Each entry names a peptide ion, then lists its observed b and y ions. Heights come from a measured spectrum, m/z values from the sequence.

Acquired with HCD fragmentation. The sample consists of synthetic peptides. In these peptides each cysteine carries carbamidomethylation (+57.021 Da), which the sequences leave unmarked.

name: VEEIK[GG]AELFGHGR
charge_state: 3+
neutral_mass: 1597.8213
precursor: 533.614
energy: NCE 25
ms2:
  175.119: 0.04  # y1
  185.103: 0.02  # y3 2+
  213.614: 0.03  # y4 2+
  229.118: 0.42  # b2
  232.140: 0.06  # y2
  287.148: 0.11  # y5 2+
  343.690: 0.05  # y6 2+
  358.161: 0.15  # b3
  369.199: 0.06  # y3
  408.212: 0.02  # y7 2+
  426.221: 0.25  # y4
  443.730: 0.10  # y8 2+
  471.245: 0.05  # b4
  513.777: 0.02  # b8 2+
  564.799: 0.41  # y9 2+
  573.289: 0.28  # y5
  621.341: 0.35  # y10 2+
  685.862: 1.00  # y11 2+
  686.373: 0.81  # y6
  713.383: 0.03  # b5
  750.384: 0.56  # y12 2+
  815.416: 0.09  # y7
  886.453: 0.13  # y8
  913.463: 0.08  # b7
  1026.547: 0.04  # b8
  1128.591: 0.03  # y9

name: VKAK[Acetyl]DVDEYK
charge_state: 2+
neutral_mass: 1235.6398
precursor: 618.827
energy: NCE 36
ms2:
  147.113: 0.46  # y1
  228.171: 0.18  # b2
  299.208: 0.10  # b3
  310.176: 0.57  # y2
  439.219: 0.21  # y3
  469.313: 0.04  # b4
  554.246: 0.23  # y4
  569.293: 0.42  # y9 2+
  584.340: 0.13  # b5
  653.314: 0.29  # y5
  683.409: 0.08  # b6
  768.341: 0.32  # y6
  798.436: 0.14  # b7
  927.478: 0.07  # b8
  938.447: 0.33  # y7
  1009.484: 1.00  # y8
  1137.579: 0.03  # y9

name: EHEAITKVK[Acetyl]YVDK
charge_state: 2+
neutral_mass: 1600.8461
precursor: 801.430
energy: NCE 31
ms2:
  147.113: 0.25  # y1
  262.140: 0.21  # y2
  267.109: 1.00  # b2
  361.208: 0.17  # y3
  396.151: 0.57  # b3
  467.188: 0.53  # b4
  524.271: 0.29  # y4
  580.273: 0.21  # b5
  736.909: 0.51  # y12 2+
  793.445: 0.20  # y6
  1022.588: 0.68  # y8
  1135.672: 0.28  # y9
  1206.709: 0.60  # y10
  1335.752: 0.74  # y11

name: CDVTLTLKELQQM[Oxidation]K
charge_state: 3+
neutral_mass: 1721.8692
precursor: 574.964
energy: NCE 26
ms2:
  147.113: 0.06  # y1
  276.065: 0.62  # b2
  294.148: 0.09  # y2
  375.133: 0.24  # b3
  422.207: 0.06  # y3
  460.747: 0.12  # y7 2+
  476.181: 0.06  # b4
  517.289: 0.12  # y8 2+
  550.265: 0.09  # y4
  567.813: 0.38  # y9 2+
  624.355: 0.44  # y10 2+
  663.349: 0.09  # y5
  674.879: 1.00  # y11 2+
  724.413: 1.00  # y12 2+
  781.927: 0.41  # y13 2+
  792.392: 0.18  # y6
  920.487: 0.06  # y7

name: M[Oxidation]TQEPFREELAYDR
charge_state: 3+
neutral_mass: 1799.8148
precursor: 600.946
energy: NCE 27
ms2:
  175.119: 0.09  # y1
  249.090: 0.15  # b2
  319.169: 0.01  # y5 2+
  377.149: 0.06  # b3
  453.209: 0.07  # y3
  506.192: 0.05  # b4
  524.246: 0.15  # y4
  526.262: 0.08  # y8 2+
  582.753: 0.04  # b9 2+
  599.796: 0.05  # y9 2+
  637.330: 0.09  # y5
  648.323: 1.00  # y10 2+
  712.844: 0.43  # y11 2+
  766.373: 0.02  # y6
  776.873: 0.52  # y12 2+
  827.397: 0.17  # y13 2+
  895.416: 0.02  # y7

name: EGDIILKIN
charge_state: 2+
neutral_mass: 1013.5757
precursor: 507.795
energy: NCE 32
ms2:
  133.061: 0.36  # y1
  187.071: 0.04  # b2
  246.145: 0.33  # y2
  300.708: 0.03  # y5 2+
  302.098: 0.54  # b3
  374.240: 0.74  # y3
  415.182: 0.16  # b4
  487.324: 1.00  # y4
  528.266: 0.07  # b5
  600.408: 0.76  # y5
  713.492: 0.08  # y6
  828.519: 0.04  # y7
  882.529: 0.04  # b8
  885.540: 0.03  # y8

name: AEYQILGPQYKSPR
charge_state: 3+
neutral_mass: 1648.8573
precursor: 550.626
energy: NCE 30
ms2:
  201.087: 0.37  # b2
  364.150: 0.06  # b3
  438.240: 0.02  # y7 2+
  466.751: 0.05  # y8 2+
  492.209: 0.04  # b4
  523.293: 1.00  # y9 2+
  579.835: 0.94  # y10 2+
  643.864: 0.29  # y11 2+
  725.396: 0.73  # y12 2+
  789.917: 0.07  # y13 2+
  1045.579: 0.13  # y9
  1158.663: 0.06  # y10

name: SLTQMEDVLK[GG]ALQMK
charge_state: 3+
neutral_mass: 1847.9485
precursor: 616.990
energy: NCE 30
ms2:
  147.113: 0.34  # y1
  201.123: 0.93  # b2
  278.153: 0.38  # y2
  302.171: 0.11  # b3
  406.212: 0.37  # y3
  416.739: 0.30  # y6 2+
  473.281: 0.47  # y7 2+
  519.296: 0.43  # y4
  522.815: 0.11  # y8 2+
  580.329: 0.12  # y9 2+
  590.333: 1.00  # y5
  644.850: 0.12  # y10 2+
  710.370: 0.44  # y11 2+
  774.400: 0.19  # y12 2+
  824.923: 0.90  # y13 2+
  832.471: 0.92  # y6
  945.555: 0.55  # y7
  1159.650: 0.24  # y9
  1419.733: 0.28  # y11

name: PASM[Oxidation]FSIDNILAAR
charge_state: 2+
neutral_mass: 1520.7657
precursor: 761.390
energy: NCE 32
ms2:
  169.097: 0.32  # b2
  175.119: 0.19  # y1
  246.156: 0.05  # y2
  256.129: 0.26  # b3
  317.193: 0.16  # y3
  403.165: 0.18  # b4
  430.277: 0.18  # y4
  550.233: 0.13  # b5
  657.404: 0.26  # y6
  772.431: 0.53  # y7
  885.515: 0.42  # y8
  972.547: 1.00  # y9
  1119.616: 0.70  # y10
  1266.651: 0.12  # y11
  1353.683: 0.24  # y12
  1424.720: 0.12  # y13